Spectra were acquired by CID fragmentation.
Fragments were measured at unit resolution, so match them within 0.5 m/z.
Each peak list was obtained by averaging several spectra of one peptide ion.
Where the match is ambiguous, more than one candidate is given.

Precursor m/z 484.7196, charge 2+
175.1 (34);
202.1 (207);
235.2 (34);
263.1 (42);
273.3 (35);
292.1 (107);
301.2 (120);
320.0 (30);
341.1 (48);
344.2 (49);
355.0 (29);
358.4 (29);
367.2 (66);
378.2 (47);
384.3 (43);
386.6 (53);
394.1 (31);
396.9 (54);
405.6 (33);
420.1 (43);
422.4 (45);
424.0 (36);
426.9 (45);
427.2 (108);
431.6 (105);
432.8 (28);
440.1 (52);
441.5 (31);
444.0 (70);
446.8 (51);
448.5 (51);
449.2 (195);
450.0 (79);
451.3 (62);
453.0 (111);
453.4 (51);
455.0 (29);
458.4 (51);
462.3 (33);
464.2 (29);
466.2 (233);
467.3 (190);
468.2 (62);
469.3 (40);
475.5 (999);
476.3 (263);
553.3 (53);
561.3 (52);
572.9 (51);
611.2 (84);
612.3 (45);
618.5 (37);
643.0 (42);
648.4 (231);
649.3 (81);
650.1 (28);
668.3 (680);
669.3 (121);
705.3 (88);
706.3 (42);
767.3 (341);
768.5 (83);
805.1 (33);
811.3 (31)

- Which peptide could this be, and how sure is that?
  - SNVGEDGYK, probability 0.99

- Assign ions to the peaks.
  475.5 precursor-H2O^2+, 668.3 y_6, 767.3 y_7, 202.1 b_2, 669.3 y_6 isotope, 301.2 b_3, 292.1 y_2-H2O, 611.2 y_5, 367.2 y_3, 341.1 b_4-NH3, 464.2 y_4-H2O

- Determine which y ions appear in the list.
  y3, y5, y6 and y7.